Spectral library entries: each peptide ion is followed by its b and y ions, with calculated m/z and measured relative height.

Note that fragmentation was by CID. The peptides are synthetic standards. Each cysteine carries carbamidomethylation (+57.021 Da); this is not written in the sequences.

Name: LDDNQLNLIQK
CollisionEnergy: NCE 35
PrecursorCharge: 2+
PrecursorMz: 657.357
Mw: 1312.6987
x: [229.118,275.171,344.145,388.255,458.188,485.788,501.340,543.301,586.247,600.815,615.382,699.331,728.466,813.374,856.525,926.458,970.568,1039.542,1085.595,1167.600,1200.622]
i: [0.060,0.250,0.070,0.440,0.100,0.030,0.510,0.170,0.360,0.060,1.000,0.240,0.990,0.170,0.260,0.220,0.210,0.270,0.290,0.290,0.070]
ann: ["b2","y2","b3","y3","b4","y8++","y4","y9++","b5","y10++","y5","b6","y6","b7","y7","b8","y8","b9","y9","b10","y10"]

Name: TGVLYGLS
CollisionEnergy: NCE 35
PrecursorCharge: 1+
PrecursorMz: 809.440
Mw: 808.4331
x: [258.145,371.229,439.219,534.292,552.303,591.314,651.371,704.398]
i: [0.020,0.040,0.140,0.250,0.070,0.130,0.010,1.000]
ann: ["b3","b4","y4","b5","y5","b6","y6","b7"]

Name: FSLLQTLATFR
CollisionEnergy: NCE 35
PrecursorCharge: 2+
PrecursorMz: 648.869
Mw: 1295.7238
x: [235.108,304.182,322.187,348.192,354.706,418.735,423.235,461.276,475.277,494.272,531.819,575.335,589.334,607.356,690.382,708.404,803.466,836.462,874.503,949.547,975.551,1062.631,1122.619,1149.663]
i: [0.060,0.020,0.080,0.170,0.020,0.030,0.320,0.190,0.060,0.520,0.070,0.090,0.190,0.340,0.110,0.710,0.170,1.000,0.110,0.720,0.040,0.070,0.060,0.060]
ann: ["b2","y5++","y2","b3","y6++","y7++","y3","b4","y8++","y4","y9++","y10++","b5","y5","b6","y6","b7","y7","b8","y8","b9","y9","b10","y10"]

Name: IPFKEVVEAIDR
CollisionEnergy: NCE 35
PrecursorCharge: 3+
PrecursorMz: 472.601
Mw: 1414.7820
x: [175.119,211.144,237.637,290.146,351.693,358.213,401.227,403.230,407.247,507.287,529.796,563.829,603.310,621.342,651.856,702.378,714.419,813.487,930.489]
i: [0.066,0.039,0.013,0.092,0.039,0.039,0.013,0.132,0.184,0.092,0.026,0.013,0.645,0.039,1.000,0.026,0.053,0.053,0.013]
ann: ["y1","b2","y4++","y2","y6++","b3","y7++","y3","b7++","b9++","y9++","b10++","y5","b11++","y11++","y6","b6","b7","y8"]

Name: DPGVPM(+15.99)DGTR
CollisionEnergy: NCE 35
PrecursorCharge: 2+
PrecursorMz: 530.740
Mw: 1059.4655
x: [213.087,270.108,333.188,346.655,369.177,473.227,692.303,728.292,848.393]
i: [0.040,0.160,0.020,0.050,0.380,0.050,1.000,0.010,0.020]
ann: ["b2","b3","y3","y6++","b4","y9++","y6","b7","y8"]

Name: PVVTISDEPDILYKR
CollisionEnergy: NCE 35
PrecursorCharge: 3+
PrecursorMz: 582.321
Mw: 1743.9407
x: [175.119,197.128,296.197,346.726,397.245,452.766,466.277,510.329,517.287,574.801,597.361,618.317,674.859,692.445,712.388,725.383,774.917,807.472,824.451,841.430,904.525,1033.568,1053.510,1235.627]
i: [0.010,0.110,0.070,0.060,0.050,0.190,0.060,0.040,0.120,0.030,0.010,0.390,0.180,0.040,0.050,0.430,1.000,0.020,0.180,0.030,0.080,0.030,0.030,0.020]
ann: ["y1","b2","b3","y5++","b4","y7++","y3","b5","y8++","y9++","b6","y10++","y11++","y5","b7","y12++","y13++","y6","y14++","b8","y7","y8","b10","y10"]

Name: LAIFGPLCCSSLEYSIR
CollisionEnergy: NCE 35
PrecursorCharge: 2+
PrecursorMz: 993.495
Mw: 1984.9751
x: [298.213,375.235,445.281,502.302,538.298,599.355,637.779,667.341,694.321,712.439,742.847,771.358,780.425,844.892,867.457,872.470,901.434,936.953,954.489,1032.500,1114.520,1119.533,1206.565,1274.550,1319.649,1387.634,1448.691,1484.687,1541.709,1611.755,1688.777,1698.787,1811.871]
i: [0.020,0.070,0.030,0.050,0.140,0.030,0.020,0.150,0.020,0.050,0.270,0.410,0.060,1.000,0.080,0.080,0.420,0.030,0.160,0.050,0.250,0.030,0.040,0.260,0.060,0.020,0.100,0.480,0.510,0.070,0.080,0.020,0.020]
ann: ["b3","y3","b4","b5","y4","b6","y10++","y5","y11++","b7","y12++","y13++","y6","y14++","y7","b8","y15++","y16++","y8","b9","y9","b10","b11","y10","b12","y11","b13","y12","y13","b14","y14","b15","b16"]

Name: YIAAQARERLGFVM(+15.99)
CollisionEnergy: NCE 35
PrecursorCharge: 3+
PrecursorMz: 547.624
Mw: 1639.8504
x: [277.155,469.212,512.274,530.288,611.822,647.340,682.859,688.875,738.397,739.401]
i: [0.070,0.020,0.020,0.050,0.010,0.040,1.000,0.030,0.170,0.070]
ann: ["b2","y4","y8++","b9++","y10++","y11++","y12++","b12++","y6","y13++"]

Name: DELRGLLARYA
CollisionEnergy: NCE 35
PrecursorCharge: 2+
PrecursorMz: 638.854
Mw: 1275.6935
x: [245.077,253.118,399.229,409.219,460.277,480.257,512.799,514.262,516.819,571.283,581.341,593.341,594.330,684.367,706.425,763.446,797.452,868.489]
i: [0.020,0.030,0.010,0.020,0.020,0.040,0.170,0.040,1.000,0.010,0.710,0.050,0.060,0.020,0.020,0.180,0.050,0.040]
ann: ["b2","y2","b7++","y3","y8++","y4","b9++","b4","y9++","b5","y10++","y5","b10++","b6","y6","y7","b7","b8"]

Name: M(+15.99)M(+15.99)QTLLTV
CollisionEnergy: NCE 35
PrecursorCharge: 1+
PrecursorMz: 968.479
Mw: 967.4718
x: [295.078,423.137,524.184,637.268,674.408,750.352,851.400]
i: [0.040,0.130,0.140,0.400,0.050,1.000,0.670]
ann: ["b2","b3","b4","b5","y6","b6","b7"]

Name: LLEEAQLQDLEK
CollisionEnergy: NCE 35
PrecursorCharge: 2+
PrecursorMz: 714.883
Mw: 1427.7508
x: [227.175,276.155,356.218,389.239,437.237,472.756,485.261,504.266,537.277,556.298,601.799,632.325,658.341,684.356,745.409,797.440,873.468,925.499,944.505,1040.526,1073.547,1153.610,1202.590,1282.652,1315.674]
i: [0.170,0.090,0.130,0.140,0.010,0.030,0.240,0.940,0.040,0.260,0.430,1.000,0.170,0.400,0.940,0.510,0.770,0.440,0.780,0.130,0.590,0.150,0.700,0.240,0.010]
ann: ["b2","y2","b3","y3","y7++","y8++","b4","y4","y9++","b5","y10++","y5","y11++","b6","y6","b7","y7","b8","y8","b9","y9","b10","y10","b11","y11"]

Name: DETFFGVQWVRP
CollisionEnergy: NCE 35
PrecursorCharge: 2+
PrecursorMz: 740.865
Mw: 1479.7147
x: [272.172,346.124,371.240,493.193,557.319,568.306,618.830,640.261,683.351,685.378,697.283,784.446,796.351,841.468,924.410,988.536,1110.489,1135.605,1209.557,1365.659]
i: [0.150,0.020,0.040,0.020,0.120,0.020,0.040,0.060,1.000,0.140,0.020,0.020,0.090,0.120,0.070,0.110,0.040,0.020,0.240,0.080]
ann: ["y2","b3","y3","b4","y4","y9++","y10++","b5","y11++","y5","b6","y6","b7","y7","b8","y8","b9","y9","b10","b11"]

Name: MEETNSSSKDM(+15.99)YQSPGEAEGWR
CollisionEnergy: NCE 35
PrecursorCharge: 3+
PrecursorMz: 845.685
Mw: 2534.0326
x: [261.090,361.198,390.133,418.220,451.212,491.181,494.728,547.262,555.224,558.757,605.224,618.299,628.742,640.289,692.256,710.274,713.806,747.342,771.320,774.303,779.288,804.363,817.819,835.367,866.320,878.883,894.856,901.416,922.399,959.378,965.915,988.448,994.415,1022.937,1059.417,1073.461,1087.928,1109.442,1116.507,1137.982,1180.968,1202.503,1256.477,1279.570,1419.540,1547.599,1634.631]
i: [0.040,0.010,0.050,0.090,0.240,0.040,0.110,0.070,0.020,0.020,0.050,0.170,0.050,0.040,0.080,0.090,0.030,0.090,0.050,0.360,0.040,0.170,0.680,0.040,0.030,0.120,0.020,1.000,0.220,0.100,0.210,0.620,0.060,0.210,0.090,0.250,0.020,0.030,0.090,0.370,0.080,0.070,0.060,0.030,0.050,0.050,0.090]
ann: ["b2","y2","b3","y3","y8++","b4","y9++","y4","b10++","y10++","b5","y5","b11++","y11++","b6","b12++","y12++","y6","y13++","b13++","b7","y7","b14++","y14++","b8","y15++","b16++","y8","y16++","b17++","y17++","y9","b9","y18++","b19++","y19++","b20++","b10","y10","y20++","b21++","y21++","b11","y11","b12","b13","b14"]

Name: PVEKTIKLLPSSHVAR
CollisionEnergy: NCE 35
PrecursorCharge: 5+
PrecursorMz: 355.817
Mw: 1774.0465
x: [173.116,197.128,227.637,241.645,246.156,251.805,285.161,289.500,303.864,326.171,328.677,334.703,341.558,345.224,369.893,373.909,377.204,398.750,402.920,407.587,433.746,441.270,454.266,455.292,477.617,482.283,511.834,569.315,656.347]
i: [0.020,0.030,0.020,0.030,0.060,0.400,0.030,0.010,0.020,0.360,0.130,0.020,0.330,0.060,0.010,0.040,1.000,0.040,0.020,0.080,0.020,0.090,0.110,0.130,0.050,0.020,0.130,0.030,0.020]
ann: ["y3++","b2","b4++","y4++","y2","y7+++","y5++","y8+++","b8+++","b3","y6++","b6++","b9+++","y3","y10+++","b10+++","y7++","b7++","b11+++","y11+++","y8++","y12+++","b4","b8++","b13+++","y4","b9++","y5","y6"]